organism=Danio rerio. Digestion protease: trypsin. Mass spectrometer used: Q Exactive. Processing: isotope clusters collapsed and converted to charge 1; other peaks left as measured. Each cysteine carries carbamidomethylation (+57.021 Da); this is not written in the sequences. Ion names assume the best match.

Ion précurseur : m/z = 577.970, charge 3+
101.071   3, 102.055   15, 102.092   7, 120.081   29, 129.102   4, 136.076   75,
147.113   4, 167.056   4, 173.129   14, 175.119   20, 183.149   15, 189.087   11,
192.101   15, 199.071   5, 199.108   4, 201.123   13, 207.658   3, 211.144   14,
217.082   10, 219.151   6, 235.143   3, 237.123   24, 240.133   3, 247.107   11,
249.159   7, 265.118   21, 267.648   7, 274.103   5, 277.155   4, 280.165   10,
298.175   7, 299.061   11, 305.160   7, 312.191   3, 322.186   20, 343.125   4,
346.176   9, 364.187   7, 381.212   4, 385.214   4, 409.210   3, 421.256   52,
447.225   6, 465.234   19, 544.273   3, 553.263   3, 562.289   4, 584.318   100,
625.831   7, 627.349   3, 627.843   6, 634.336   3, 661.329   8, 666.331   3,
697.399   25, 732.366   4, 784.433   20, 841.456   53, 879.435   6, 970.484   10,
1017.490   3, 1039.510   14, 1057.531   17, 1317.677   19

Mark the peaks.
175.119,y1 +R
322.186,y2 +F
421.256,y3 +V
584.318,y4 +Y
697.399,y5 +L
784.433,y6 +S
841.456,y7 +G
1057.531,y9 +SE
634.336,y11^2 +PL
265.118,b2 +YT
364.187,b3 +V
465.234,b4 +T
562.289,b5 +P
305.160,y2-NH3
1039.510,y9-H2O
625.831,y11-NH3^2
247.107,b2-H2O
346.176,b3-H2O
447.225,b4-H2O
544.273,b5-H2O
1017.490,b10-H2O
237.123,a2
173.129,internal TV-CO
183.149,internal PL-CO
189.087,internal SE-CO
199.071,internal SE-H2O
199.108,internal TP
201.123,internal TV
211.144,internal PL
217.082,internal SE
249.159,internal LY-CO
274.103,internal SEG
277.155,internal LY
280.165,internal VTP-H2O
298.175,internal VTP
312.191,internal TPL
102.055,immonium E
120.081,immonium F
136.076,immonium Y

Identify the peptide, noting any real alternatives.
YTVTPLSEGSLYVFR 99%

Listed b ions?
b2, b3, b4 and b5.

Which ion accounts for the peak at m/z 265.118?
The ion at m/z 265.118 is b2, corresponding to the first 2 residues (YT), charge 1+.

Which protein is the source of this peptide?
Titin isoform X1 (ttn.1, A0AC58GHJ4), residues 8416 to 8430.